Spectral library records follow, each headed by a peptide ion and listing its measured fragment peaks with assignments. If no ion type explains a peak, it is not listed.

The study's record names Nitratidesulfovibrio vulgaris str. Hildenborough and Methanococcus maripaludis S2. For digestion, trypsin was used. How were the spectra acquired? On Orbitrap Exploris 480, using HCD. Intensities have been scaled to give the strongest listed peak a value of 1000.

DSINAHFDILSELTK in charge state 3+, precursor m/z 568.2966
694.366:1000 = y12(2+)
577.320:822 = y5
175.072:791 = a2
601.825:739 = y10(2+)
750.908:685 = y13(2+)
1065.585:537 = y9
690.404:479 = y6
203.067:389 = b2
918.516:359 = y8
248.161:339 = y2
900.380:251 = b8
637.344:241 = y11(2+)
110.071:235 = imm(H)
361.245:233 = y3
173.128:207 = internal SI-28
298.140:183 = b3-18
147.113:183 = y1
323.146:176 = internal NAH
685.853:171 = y12-17(2+)
129.102:167 = y1-18
1013.469:166 = b9
803.490:141 = y7
209.103:125 = internal AH
1202.643:116 = y10
794.419:112 = y14(2+)
490.289:109 = y4
882.375:81 = b8-18
228.135:80 = internal IN
436.230:79 = internal INAH
120.081:79 = imm(F)
130.086:75 = y1-17
230.149:72 = y2-18
685.361:72 = y12-18(2+)
883.364:72 = b8-17
995.464:72 = b9-18
330.166:70 = internal LSE
201.124:68 = internal SI
431.213:52 = internal SELT
217.082:52 = internal SE
471.202:51 = internal AHFD
742.400:51 = y13-17(2+)
400.163:50 = internal HFD
Probability correct: 99%

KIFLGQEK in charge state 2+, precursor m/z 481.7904
721.391:1000 = y6
129.103:923 = y1-18
473.271:499 = parent-17(2+)
834.476:458 = y7
446.239:262 = internal FLGQ
461.238:255 = y4
574.324:224 = y5
147.114:120 = y1
130.087:73 = y1-17
276.158:65 = y2
258.147:60 = y2-18
704.370:58 = y6-17
101.072:57 = imm(Q)
242.187:57 = b2
101.108:51 = a1
703.381:45 = y6-18
224.178:43 = b2-18
120.082:38 = imm(F)
214.193:36 = a2
Probability correct: 99%

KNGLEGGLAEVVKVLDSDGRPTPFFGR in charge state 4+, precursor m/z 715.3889
517.783:1000 = y9(2+)
782.404:845 = y14(2+)
846.452:620 = y15(2+)
732.868:533 = y13(2+)
711.133:477 = parent-17(4+)
711.384:475 = parent-17(4+)+i
618.813:447 = y11(2+)
895.989:395 = y16(2+)
969.507:295 = b10
910.819:251 = y26(3+)
1068.576:236 = b11
1167.641:230 = b12
912.993:227 = b18(2+)
676.326:223 = y12(2+)
816.105:204 = y23(3+)
773.088:194 = y22(3+)
872.805:191 = y25(3+)
945.520:187 = y17(2+)
1045.565:177 = y19(2+)
821.435:163 = y7
1159.126:154 = y22(2+)
564.637:152 = y15(3+)
1010.044:144 = y18(2+)
1223.645:143 = y23(2+)
697.907:133 = b14(2+)
840.465:114 = b9
769.425:103 = b8
811.964:99 = b16(2+)
485.257:93 = b10(2+)
285.158:83 = internal NGL
228.172:80 = internal VK
120.082:78 = imm(F)
597.663:71 = y16(3+)
697.378:71 = y19(3+)
630.685:69 = y17(3+)
172.072:64 = internal NG
243.146:62 = b2
102.055:60 = imm(E)
853.790:57 = y24(3+)
226.119:57 = b2-17
656.338:55 = b7
623.334:52 = y5
542.299:50 = b5
1130.625:48 = y21(2+)
Probability correct: 99%

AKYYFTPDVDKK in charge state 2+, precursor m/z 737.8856
129.103:1000 = y1-18
1275.632:646 = y10
1112.565:587 = y9
701.386:479 = y6
949.506:479 = y8
200.140:433 = b2
802.433:313 = y7
363.205:242 = b3
275.209:230 = y2
345.193:146 = b3-18
489.304:132 = y4
526.264:130 = b4
673.333:121 = b5
147.113:120 = y1
555.276:103 = internal PDVDK
427.184:98 = internal PDVD
774.380:88 = b6
1200.550:85 = b10
299.139:84 = internal YY-28
327.136:83 = internal YY
638.318:82 = y10(2+)
136.076:80 = imm(Y)
498.269:66 = a4
390.235:62 = y3
756.373:62 = b6-18
183.114:55 = b2-17
120.081:52 = imm(F)
130.086:51 = y1-17
1094.542:49 = y9-18
1257.620:49 = y10-18
931.487:46 = y8-18
Probability correct: 99%

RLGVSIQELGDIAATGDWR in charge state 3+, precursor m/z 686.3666
776.370:1000 = y7
883.498:888 = b8
1168.637:800 = b11
705.336:662 = y6
361.199:652 = y2
1061.496:467 = y10
634.292:368 = y5
889.468:365 = y8
754.461:341 = b7
626.403:333 = b6
533.245:239 = y4
229.120:225 = internal DI
442.254:211 = b8(2+)
175.120:199 = y1
584.820:196 = b11(2+)
201.125:179 = internal SI
286.141:169 = internal LGD
102.055:157 = imm(E)
185.130:146 = internal IA
996.582:136 = b9
598.400:135 = a6
513.319:123 = b5
1004.491:121 = y9
258.110:111 = internal QE
426.279:106 = b4
Probability correct: 99%